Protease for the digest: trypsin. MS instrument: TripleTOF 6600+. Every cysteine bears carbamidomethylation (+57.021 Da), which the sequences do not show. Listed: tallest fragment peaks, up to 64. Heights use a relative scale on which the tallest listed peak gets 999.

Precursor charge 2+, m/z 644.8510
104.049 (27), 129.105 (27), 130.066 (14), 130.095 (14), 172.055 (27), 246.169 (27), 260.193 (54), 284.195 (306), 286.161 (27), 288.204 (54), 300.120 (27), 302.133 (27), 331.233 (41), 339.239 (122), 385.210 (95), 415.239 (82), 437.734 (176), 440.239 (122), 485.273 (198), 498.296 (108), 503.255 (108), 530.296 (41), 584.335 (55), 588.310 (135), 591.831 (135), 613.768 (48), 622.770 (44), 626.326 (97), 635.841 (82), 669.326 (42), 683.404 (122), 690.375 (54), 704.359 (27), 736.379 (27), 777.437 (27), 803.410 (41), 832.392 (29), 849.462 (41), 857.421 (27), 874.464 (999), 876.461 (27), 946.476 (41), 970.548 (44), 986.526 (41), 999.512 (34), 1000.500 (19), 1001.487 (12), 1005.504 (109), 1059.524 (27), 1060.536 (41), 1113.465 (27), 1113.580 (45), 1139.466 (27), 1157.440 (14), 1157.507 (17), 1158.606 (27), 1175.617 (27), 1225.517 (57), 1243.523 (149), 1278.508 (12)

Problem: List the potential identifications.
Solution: IGIMPSHIHQR
Reliability: confident, 99%
Not ruled out: n/a

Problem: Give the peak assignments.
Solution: y(3) at 440.239, y(5) at 690.375, y(7) at 874.464, y(7)++ at 437.734, y(8) at 1005.504, y(8)++ at 503.255, y(10) at 1175.617, y(10)++ at 588.310, b(3) at 284.195, b(4) at 415.239, b(7) at 736.379, b(8) at 849.462, b(9) at 986.526, y(7)-NH3 at 857.421, y(10)-NH3 at 1158.606, parent-H2O++ at 635.841

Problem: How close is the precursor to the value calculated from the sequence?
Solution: The calculated m/z comes out at 644.8508, for an error of +0.3 ppm.

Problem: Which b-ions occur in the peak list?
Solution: b3, b4, b7, b8 and b9.

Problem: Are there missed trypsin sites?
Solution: Missed cleavages: none.